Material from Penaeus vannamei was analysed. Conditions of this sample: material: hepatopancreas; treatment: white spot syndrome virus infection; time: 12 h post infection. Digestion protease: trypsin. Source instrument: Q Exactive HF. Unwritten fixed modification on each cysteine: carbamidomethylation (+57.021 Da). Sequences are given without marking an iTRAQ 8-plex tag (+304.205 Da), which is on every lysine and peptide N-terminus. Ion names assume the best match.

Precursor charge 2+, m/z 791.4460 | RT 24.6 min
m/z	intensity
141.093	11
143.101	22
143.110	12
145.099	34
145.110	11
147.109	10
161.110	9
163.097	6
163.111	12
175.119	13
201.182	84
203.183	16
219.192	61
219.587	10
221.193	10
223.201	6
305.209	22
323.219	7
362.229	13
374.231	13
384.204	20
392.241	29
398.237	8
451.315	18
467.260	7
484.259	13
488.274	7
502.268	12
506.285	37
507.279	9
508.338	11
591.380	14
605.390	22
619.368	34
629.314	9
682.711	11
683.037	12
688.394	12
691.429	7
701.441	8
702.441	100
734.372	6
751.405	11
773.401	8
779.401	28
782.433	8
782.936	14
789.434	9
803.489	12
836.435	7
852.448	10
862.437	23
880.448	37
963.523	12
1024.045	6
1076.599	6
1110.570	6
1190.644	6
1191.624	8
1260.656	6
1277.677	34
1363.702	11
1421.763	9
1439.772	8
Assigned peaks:
- y1, 451.315
- y2, 508.338
- y3, 605.390
- y4, 702.441
- y5, 803.489
- y6, 963.523
- y7, 1076.599
- y8, 1190.644
- b1, 392.241
- b2, 506.285
- b3, 619.368
- b4, 779.401
- b5, 880.448
- b2-H2O, 488.274
- b5-H2O, 862.437
- a3, 591.380
- a4, 751.405
- a5, 852.448
- precursor-H2O^2, 782.433
- precursor-NH3^2, 782.936
- whole tag, 305.209
Match: SNICTPPGK
Conf.: 0.99
Modifications: only the fixed ones | Molecular formula: C54[13C]14H116N18[15N]2O20S | Calculated mass: 1580.8806 Da | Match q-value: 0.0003 | Protein: glutamate synthase (NADH) (C7M84_023714, A0A423U330) | Position in protein: 1828-1836 | Protein's organism: Penaeus vannamei | Precursor neutral mass: 1580.877 Da | Order not fixed by the main ion series: none